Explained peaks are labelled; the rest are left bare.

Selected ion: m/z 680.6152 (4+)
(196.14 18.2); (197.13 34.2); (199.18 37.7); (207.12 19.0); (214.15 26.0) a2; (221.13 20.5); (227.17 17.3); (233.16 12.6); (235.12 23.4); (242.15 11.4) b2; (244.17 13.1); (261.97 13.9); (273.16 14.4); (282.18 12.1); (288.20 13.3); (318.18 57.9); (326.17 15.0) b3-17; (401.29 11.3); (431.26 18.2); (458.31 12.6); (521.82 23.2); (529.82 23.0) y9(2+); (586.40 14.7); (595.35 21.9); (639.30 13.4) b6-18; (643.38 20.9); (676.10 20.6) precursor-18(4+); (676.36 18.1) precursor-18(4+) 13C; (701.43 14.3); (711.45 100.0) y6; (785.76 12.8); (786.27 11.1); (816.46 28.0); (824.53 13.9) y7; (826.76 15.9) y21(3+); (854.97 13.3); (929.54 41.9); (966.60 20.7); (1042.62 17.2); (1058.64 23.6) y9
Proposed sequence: QITAENPEKYVEMQPHLPVLLNR
Confidence: 0.60
Neutral mass: 2718.432 Da

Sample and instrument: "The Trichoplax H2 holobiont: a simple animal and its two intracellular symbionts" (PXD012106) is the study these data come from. The sample was taken from Trichoplax sp. H2. Sample conditions: material: whole animals. Proteins were subjected to digestion with trypsin. MS/MS on Q Exactive, fragmentation by HCD.